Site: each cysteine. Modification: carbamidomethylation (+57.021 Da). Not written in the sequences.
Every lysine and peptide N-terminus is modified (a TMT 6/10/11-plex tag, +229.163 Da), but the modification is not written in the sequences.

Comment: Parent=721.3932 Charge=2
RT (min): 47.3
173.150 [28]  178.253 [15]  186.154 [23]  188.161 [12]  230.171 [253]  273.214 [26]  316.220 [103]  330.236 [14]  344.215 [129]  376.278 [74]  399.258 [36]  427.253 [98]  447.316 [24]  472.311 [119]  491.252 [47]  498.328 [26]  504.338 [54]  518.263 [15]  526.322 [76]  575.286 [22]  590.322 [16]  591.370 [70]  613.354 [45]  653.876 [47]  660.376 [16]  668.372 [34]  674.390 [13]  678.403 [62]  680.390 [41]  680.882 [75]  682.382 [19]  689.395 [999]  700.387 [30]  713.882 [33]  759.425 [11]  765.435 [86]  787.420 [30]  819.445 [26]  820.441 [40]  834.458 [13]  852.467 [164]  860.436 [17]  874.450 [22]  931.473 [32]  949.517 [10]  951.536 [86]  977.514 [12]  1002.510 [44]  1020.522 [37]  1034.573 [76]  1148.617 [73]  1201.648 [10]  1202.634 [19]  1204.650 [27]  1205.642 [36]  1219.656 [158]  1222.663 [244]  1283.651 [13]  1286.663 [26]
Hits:
* NM(ox)VSSSSGAK (firm)
Elemental formula: C53[13C]8H106N14[15N]2O21S
Monoisotopic mass: 1440.7648 Da
Mass error: +4.9 ppm
Intensity explained: 66%
Bonds covered: 9 of 9
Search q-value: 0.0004
Taxon: Desulfitobacterium hafniense
Observed mass: 1440.772 Da
Residues whose order the peaks leave open: none
Marked peaks: 230.171 -> whole tag, 316.220 -> a1, 344.215 -> b1, 376.278 -> y1, 427.253 -> b2-64, 447.316 -> y2, 491.252 -> b2, 504.338 -> y3, 526.322 -> b3-64, 590.322 -> b3, 591.370 -> y4, 613.354 -> b4-64, 678.403 -> y5, 689.395 -> parent-64^2, 700.387 -> b5-64, 765.435 -> y6, 787.420 -> b6-64, 834.458 -> y7-18, 852.467 -> y7, 874.450 -> b7-64, 931.473 -> b8-64, 951.536 -> y8, 1002.510 -> b9-64, 1034.573 -> y9-64

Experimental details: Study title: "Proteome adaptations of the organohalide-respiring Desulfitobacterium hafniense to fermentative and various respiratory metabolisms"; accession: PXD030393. The material is from Desulfitobacterium hafniense DCB-2. The sample: strain: DCB-2; material: cells; extract: OFF-Gel peptide fraction; fraction: 12. The proteins were cleaved with trypsin. Which instrument and fragmentation? Orbitrap Fusion Lumos and HCD.